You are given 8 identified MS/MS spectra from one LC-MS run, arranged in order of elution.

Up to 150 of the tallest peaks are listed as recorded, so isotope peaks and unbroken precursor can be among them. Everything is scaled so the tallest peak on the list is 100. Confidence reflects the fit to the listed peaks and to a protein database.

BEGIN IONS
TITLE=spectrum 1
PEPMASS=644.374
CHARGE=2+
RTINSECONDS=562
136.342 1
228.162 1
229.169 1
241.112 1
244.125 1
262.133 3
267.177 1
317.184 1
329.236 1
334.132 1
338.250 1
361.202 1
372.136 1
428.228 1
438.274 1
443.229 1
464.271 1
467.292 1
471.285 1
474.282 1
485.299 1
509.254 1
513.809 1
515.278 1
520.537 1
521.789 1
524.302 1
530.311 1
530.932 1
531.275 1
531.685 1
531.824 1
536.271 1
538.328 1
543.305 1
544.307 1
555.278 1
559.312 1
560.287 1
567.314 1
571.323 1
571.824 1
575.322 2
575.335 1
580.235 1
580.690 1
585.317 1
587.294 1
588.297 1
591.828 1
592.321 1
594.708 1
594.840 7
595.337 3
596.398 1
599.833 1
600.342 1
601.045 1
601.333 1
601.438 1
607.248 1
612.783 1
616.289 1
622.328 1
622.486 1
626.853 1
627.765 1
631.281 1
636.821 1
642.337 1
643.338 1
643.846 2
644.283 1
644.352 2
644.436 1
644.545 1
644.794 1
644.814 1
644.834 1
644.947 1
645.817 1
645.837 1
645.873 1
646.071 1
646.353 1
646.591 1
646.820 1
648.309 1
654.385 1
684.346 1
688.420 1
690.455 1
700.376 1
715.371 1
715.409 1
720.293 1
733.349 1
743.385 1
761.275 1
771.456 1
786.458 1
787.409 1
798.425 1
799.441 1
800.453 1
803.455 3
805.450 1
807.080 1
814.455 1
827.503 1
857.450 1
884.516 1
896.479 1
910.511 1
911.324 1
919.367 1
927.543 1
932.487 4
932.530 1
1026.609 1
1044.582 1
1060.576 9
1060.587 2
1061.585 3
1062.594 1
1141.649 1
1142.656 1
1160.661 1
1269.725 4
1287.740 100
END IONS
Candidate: VKKEDITLVDK (90%)
Order taken from the database: none
Ion assignments: 244.125: y2-18, 338.250: b3-18, 361.202: y3, 464.271: b8^2, 467.292: b4-18, 474.282: y4, 485.299: b4, 513.809: b9^2, 521.789: y9-18^2, 571.323: b10^2, 571.824: b10^2 isotope, 575.335: y5, 594.840: y10^2, 595.337: y10^2 isotope, 688.420: y6, 803.455: y7, 814.455: b7, 910.511: b8-17, 927.543: b8, 932.487: y8, 1026.609: b9, 1060.587: y9, 1061.585: y9 isotope, 1062.594: y9 2nd isotope, 1141.649: b10, 1142.656: b10 isotope, 1287.740: precursor

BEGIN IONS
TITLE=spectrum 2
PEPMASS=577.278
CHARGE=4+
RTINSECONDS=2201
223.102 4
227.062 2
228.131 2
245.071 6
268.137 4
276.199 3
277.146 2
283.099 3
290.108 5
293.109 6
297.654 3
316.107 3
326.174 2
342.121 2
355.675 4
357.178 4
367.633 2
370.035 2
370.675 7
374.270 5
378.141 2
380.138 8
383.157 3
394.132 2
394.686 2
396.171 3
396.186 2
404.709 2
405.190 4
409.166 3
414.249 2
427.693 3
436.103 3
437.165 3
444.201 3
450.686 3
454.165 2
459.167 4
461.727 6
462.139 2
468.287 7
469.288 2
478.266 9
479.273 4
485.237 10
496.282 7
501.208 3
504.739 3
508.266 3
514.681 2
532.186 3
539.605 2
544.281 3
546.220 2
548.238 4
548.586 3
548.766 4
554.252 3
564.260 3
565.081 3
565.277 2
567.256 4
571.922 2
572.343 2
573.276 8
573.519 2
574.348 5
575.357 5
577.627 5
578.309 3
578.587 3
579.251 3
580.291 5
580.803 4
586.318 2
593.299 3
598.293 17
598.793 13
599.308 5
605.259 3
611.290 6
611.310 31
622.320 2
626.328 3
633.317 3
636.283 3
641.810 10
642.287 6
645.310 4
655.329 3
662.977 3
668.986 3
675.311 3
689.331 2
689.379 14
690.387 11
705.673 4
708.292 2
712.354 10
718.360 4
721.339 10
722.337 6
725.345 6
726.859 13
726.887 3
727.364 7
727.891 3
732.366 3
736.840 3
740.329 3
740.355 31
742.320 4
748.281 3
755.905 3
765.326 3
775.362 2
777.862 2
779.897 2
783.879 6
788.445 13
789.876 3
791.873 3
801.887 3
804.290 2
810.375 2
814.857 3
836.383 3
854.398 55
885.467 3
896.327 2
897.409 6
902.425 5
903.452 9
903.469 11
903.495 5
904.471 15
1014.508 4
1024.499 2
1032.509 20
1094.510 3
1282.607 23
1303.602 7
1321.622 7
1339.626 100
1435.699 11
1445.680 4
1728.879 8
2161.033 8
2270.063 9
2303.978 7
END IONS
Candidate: ERPIDENLGSYEDVDEAVKK (99%)
Order taken from the database: E1-I4, E16-A17, V18-K20
Ion assignments: 228.131: NL internal, 268.137: b2-18, 293.109: YE internal, 370.675: b6^2, 374.270: y3, 427.693: b7^2, 437.165: GSYE internal, 459.167: EDVD internal, 468.287: a4, 469.288: a4 isotope, 478.266: b4-18, 479.273: b4-18 isotope, 496.282: b4, 574.348: y5, 593.299: b5-18, 598.293: y10^2, 598.793: y10^2 isotope, 611.310: b5, 641.810: y11^2, 689.379: y6, 690.387: y6 isotope, 712.354: a6, 726.859: y13^2, 727.364: y13^2 isotope, 740.355: b6, 775.362: y14-17^2, 783.879: y14^2, 788.445: y7, 836.383: b7-18, 854.398: b7, 885.467: y8-18, 897.409: y16-17^2, 903.469: y8, 1014.508: y9-18, 1024.499: b9, 1032.509: y9, 1094.510: b10-17, 1282.607: y11, 1321.622: y12-18, 1339.626: y12, 1435.699: y13-17

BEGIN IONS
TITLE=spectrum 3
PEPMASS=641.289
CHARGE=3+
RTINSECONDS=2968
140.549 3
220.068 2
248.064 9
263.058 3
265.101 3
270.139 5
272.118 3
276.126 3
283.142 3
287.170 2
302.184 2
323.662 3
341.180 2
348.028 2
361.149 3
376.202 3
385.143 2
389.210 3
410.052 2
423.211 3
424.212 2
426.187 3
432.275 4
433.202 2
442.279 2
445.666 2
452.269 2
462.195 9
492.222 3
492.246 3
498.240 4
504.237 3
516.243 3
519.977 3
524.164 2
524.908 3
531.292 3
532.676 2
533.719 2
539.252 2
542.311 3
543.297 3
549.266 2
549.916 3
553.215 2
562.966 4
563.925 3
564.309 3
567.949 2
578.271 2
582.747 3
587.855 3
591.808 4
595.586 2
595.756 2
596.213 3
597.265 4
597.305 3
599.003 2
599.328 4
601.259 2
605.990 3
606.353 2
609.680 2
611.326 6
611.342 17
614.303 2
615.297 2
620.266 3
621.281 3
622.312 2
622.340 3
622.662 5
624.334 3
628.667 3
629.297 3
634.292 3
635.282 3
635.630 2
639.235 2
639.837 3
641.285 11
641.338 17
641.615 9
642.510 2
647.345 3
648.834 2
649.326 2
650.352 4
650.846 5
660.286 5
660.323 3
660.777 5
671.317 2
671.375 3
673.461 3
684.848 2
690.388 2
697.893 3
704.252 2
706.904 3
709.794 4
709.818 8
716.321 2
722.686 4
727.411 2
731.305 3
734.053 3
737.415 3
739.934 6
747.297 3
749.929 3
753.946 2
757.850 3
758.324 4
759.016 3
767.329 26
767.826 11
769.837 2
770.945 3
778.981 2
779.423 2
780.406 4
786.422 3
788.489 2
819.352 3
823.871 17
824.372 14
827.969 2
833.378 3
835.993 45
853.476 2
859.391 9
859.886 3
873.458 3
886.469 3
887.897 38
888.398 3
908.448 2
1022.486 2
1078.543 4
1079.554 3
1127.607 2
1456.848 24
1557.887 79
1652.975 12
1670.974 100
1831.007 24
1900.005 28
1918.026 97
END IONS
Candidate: FGALDVEENWDDEARR (90%)
Order taken from the database: E8-D11, E13-R16
Ion assignments: 323.662: y5^2, 389.210: b4, 504.237: b5, 531.292: y4, 595.756: y9^2, 629.297: y5-17, 635.282: precursor-18^3, 660.286: y10^2, 709.818: y11^2, 758.324: y12-18^2, 767.329: y12^2, 767.826: y12^2 isotope, 823.871: y13^2, 824.372: y13^2 isotope, 859.391: y14^2, 859.886: y14^2 isotope, 887.897: y15^2, 888.398: y15^2 isotope

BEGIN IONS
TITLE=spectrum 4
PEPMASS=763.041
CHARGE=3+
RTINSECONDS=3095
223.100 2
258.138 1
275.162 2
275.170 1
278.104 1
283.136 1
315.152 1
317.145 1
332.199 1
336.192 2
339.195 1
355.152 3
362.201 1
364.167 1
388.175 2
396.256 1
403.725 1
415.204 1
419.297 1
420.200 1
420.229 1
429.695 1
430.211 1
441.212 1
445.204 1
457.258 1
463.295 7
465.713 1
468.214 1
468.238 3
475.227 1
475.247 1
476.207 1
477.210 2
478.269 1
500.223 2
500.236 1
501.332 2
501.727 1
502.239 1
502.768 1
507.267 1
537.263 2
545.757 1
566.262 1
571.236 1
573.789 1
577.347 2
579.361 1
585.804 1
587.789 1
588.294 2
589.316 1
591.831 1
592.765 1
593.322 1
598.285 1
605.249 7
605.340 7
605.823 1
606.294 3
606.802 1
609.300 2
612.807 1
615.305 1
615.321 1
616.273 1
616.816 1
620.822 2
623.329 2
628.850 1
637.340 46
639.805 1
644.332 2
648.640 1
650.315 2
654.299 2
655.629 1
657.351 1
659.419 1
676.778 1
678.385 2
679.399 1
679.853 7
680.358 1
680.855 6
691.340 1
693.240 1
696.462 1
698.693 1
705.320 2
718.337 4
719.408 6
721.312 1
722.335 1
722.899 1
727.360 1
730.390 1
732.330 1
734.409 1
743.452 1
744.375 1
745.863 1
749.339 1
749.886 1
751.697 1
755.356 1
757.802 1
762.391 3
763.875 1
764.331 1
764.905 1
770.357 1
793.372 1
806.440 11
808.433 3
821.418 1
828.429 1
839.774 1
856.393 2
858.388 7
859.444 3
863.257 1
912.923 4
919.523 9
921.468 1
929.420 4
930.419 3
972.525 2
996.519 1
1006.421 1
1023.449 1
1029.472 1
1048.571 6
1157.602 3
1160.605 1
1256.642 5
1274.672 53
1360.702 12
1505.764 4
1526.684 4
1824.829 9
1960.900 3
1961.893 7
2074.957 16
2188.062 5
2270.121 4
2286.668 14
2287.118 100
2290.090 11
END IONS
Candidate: VLLHNTFGEYLAAHDMTQAR (99%)
Order taken from the database: F7-Y10, M16-R20
Ion assignments: 429.695: y7^2, 457.258: y4-18, 463.295: b4, 577.347: b5, 587.789: b10^2, 588.294: y5-18, 606.294: y5, 644.332: b11^2, 678.385: b6, 679.853: b12^2, 680.358: b12^2 isotope, 721.312: y6, 808.433: b7-17, 858.388: y7, 912.923: y16^2, 929.420: y8, 930.419: y8 isotope, 1029.472: y18-17^2, 1824.829: y16, 1961.893: y17, 2074.957: y18, 2188.062: y19, 2287.118: precursor
Further peaks fit a co-eluting peptide: YSPQEISAM[Oxidation]ILQK (2+, m/z 762.39): 275.170: y2, 476.207: b4, 605.249: b5, 718.337: b6, 719.408: y6, 806.440: y7, 919.523: y8, 1048.571: y9, 1360.702: y12

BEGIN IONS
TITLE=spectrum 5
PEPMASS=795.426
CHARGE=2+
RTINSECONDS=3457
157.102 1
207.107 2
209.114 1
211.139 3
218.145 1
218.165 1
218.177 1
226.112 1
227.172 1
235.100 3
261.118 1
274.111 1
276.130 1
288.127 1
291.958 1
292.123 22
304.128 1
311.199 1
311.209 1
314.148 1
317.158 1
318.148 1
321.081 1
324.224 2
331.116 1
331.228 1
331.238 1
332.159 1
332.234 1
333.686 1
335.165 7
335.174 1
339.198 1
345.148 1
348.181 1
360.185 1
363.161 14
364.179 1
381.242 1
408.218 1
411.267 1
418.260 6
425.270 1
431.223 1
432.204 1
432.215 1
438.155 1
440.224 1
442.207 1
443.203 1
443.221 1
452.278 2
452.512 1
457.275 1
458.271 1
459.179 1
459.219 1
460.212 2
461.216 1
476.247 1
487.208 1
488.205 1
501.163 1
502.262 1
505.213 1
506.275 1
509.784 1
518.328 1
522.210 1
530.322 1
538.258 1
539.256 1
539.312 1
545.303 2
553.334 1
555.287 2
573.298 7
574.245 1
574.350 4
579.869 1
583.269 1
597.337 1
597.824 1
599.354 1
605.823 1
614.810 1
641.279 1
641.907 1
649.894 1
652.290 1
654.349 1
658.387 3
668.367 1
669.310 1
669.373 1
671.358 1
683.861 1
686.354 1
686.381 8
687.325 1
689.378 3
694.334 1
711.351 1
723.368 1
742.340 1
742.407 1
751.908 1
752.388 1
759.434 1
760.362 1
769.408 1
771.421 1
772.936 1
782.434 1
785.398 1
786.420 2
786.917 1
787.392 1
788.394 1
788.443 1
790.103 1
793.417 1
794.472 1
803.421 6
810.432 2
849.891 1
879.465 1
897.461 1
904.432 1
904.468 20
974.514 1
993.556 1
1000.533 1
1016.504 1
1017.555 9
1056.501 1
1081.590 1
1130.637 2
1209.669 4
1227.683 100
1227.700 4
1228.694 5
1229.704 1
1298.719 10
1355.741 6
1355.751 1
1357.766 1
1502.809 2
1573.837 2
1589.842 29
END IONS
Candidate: SFGAPLITNDGVSIAK (99%)
Order taken from the database: G11-V12, A15-K16
Ion assignments: 218.145: y2, 227.172: LI internal, 274.111: b3-18, 276.130: FGA internal, 292.123: b3, 324.224: PLI internal, 331.228: y3, 332.234: y3 isotope, 339.198: GAPL internal, 345.148: b4-18, 363.161: b4, 418.260: y4, 425.270: PLIT internal, 442.207: b5-18, 460.212: b5, 461.216: b5 isotope, 539.312: PLITN internal, 545.303: a6, 555.287: b6-18, 573.298: b6, 574.350: y6, 605.823: y12-17^2, 658.387: a7, 668.367: b7-18, 669.373: b7-18 isotope, 671.358: y7-18, 686.381: b7, 689.378: y7, 751.908: y15^2, 769.408: b8-18, 785.398: y8-18, 786.420: precursor-18^2, 786.917: precursor-18^2 isotope, 803.421: y8, 904.468: y9, 1000.533: y10-17, 1016.504: b10, 1017.555: y10, 1056.501: b11-17, 1130.637: y11, 1209.669: y12-18, 1227.700: y12, 1228.694: y12 isotope, 1229.704: y12 2nd isotope, 1298.719: y13, 1355.741: y14, 1502.809: y15, 1589.842: precursor

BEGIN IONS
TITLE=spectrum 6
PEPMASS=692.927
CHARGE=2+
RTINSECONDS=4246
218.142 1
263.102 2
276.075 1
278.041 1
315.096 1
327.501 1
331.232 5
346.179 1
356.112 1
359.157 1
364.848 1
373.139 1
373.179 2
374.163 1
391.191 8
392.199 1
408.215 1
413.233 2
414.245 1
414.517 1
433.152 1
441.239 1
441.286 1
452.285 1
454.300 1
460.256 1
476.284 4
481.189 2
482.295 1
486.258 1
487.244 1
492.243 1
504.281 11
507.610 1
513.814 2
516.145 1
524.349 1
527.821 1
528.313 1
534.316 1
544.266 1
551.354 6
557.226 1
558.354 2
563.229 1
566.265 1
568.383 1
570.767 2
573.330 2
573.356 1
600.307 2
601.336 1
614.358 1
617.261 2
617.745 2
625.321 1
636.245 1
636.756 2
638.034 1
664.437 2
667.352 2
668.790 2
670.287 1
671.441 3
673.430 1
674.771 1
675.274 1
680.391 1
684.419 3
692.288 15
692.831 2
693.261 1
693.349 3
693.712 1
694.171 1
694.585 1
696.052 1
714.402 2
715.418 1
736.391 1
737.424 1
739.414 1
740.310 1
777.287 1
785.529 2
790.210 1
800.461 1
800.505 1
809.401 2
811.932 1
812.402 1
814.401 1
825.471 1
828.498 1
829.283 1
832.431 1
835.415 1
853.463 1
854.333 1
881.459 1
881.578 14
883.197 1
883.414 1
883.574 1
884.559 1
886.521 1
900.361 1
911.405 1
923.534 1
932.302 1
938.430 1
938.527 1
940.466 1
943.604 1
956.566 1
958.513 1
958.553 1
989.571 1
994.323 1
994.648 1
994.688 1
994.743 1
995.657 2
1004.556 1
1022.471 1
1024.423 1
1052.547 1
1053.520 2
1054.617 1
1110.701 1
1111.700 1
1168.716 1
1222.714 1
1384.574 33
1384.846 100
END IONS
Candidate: KFDIPIIQVIAK (90%)
Order taken from the database: K1-D3, Q8-V9, I10-K12
Ion assignments: 331.232: y3, 373.179: b3-18, 374.163: b3-17, 391.191: b3, 414.245: b7^2, 441.286: y8^2, 476.284: a4, 487.244: b4-17, 504.281: b4, 527.821: b9^2, 558.354: y5, 601.336: b5, 671.441: y6, 684.419: precursor-17^2, 714.402: b6, 881.578: y8, 938.527: b8-17, 994.648: y9, 1054.617: b9, 1384.846: precursor

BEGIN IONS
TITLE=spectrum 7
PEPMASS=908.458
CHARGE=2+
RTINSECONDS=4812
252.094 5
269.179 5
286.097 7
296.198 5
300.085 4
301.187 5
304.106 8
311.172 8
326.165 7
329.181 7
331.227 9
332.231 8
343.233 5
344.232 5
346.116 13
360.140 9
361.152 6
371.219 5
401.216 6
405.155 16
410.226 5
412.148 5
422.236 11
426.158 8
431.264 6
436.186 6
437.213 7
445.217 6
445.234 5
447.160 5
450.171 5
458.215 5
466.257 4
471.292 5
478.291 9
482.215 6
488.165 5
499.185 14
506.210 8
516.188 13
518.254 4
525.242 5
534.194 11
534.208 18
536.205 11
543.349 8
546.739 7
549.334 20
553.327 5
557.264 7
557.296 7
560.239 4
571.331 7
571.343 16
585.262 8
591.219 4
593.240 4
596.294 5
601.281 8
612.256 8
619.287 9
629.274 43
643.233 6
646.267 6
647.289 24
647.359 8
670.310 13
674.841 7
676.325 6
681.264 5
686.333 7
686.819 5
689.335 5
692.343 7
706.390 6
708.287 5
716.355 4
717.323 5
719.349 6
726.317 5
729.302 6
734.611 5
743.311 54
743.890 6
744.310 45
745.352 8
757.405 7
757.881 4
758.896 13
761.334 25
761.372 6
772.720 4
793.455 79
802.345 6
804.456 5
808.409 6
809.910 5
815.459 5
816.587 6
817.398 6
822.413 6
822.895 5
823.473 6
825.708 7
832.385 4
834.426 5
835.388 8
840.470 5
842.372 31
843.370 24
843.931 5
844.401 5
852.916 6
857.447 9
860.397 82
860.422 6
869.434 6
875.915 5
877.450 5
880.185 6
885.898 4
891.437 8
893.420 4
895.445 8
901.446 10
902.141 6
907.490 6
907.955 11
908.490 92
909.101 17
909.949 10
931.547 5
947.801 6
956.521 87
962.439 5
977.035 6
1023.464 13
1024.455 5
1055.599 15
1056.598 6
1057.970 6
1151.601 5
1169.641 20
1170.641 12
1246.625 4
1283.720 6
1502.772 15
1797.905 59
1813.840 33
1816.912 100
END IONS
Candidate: SSEETLNVYPFAFALK (90%)
Order taken from the database: S1-T5, P10-F11, A12-K16
Ion assignments: 311.172: TLN-18 internal, 329.181: TLN internal, 360.140: EET internal, 506.210: a5, 516.188: b5-18, 534.208: b5, 549.334: y5, 629.274: b6-18, 647.289: b6, 647.359: PFAFAL internal, 743.311: b7-18, 744.310: b7-18 isotope, 761.334: b7, 793.455: y7, 860.397: b8, 956.521: y8, 1023.464: b9, 1055.599: y9, 1056.598: y9 isotope, 1169.641: y10, 1170.641: y10 isotope

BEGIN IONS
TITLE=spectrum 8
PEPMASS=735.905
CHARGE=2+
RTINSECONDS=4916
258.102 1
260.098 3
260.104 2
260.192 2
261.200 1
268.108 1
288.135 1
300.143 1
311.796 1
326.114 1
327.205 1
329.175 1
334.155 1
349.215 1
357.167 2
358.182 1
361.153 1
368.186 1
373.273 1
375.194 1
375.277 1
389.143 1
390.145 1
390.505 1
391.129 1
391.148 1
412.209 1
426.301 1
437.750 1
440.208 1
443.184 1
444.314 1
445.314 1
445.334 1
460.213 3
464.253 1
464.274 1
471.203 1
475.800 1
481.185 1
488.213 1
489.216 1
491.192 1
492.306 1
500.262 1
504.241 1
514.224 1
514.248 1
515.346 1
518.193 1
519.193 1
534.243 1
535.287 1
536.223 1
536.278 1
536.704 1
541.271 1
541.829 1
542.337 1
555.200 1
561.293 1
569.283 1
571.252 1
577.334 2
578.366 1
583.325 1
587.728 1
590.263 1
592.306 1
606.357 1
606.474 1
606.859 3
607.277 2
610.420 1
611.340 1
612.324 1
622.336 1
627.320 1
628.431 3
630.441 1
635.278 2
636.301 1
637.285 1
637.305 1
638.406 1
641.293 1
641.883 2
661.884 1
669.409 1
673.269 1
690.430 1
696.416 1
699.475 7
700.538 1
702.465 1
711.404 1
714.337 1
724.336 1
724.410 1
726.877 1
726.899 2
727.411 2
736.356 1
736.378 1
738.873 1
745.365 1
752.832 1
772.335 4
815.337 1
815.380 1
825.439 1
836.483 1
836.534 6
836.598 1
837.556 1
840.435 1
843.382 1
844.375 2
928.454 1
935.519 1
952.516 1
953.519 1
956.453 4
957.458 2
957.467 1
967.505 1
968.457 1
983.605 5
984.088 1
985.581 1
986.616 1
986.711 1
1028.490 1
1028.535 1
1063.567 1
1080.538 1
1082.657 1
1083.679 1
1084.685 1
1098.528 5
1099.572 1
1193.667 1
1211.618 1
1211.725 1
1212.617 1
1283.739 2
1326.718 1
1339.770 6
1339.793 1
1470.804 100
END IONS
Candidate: MGAEVFHALAAILK (99%)
Order taken from the database: L13-K14
Ion assignments: 260.104: b3, 260.192: y2, 361.153: a4, 373.273: y3, 389.143: b4, 426.301: y4-18, 444.314: y4, 445.314: y4 isotope, 488.213: b5, 489.216: b5 isotope, 492.306: y9^2, 514.248: b10^2, 515.346: y5, 541.829: y10^2, 606.357: y11^2, 628.431: y6, 635.278: b6, 641.883: y12^2, 699.475: y7, 726.899: precursor-18^2, 772.335: b7, 815.380: a8, 836.534: y8, 843.382: b8, 956.453: b9, 957.458: b9 isotope, 983.605: y9, 1082.657: y10, 1098.528: b11, 1211.618: b12, 1212.617: b12 isotope, 1339.770: y13, 1470.804: precursor

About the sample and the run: The proteins had been digested by trypsin.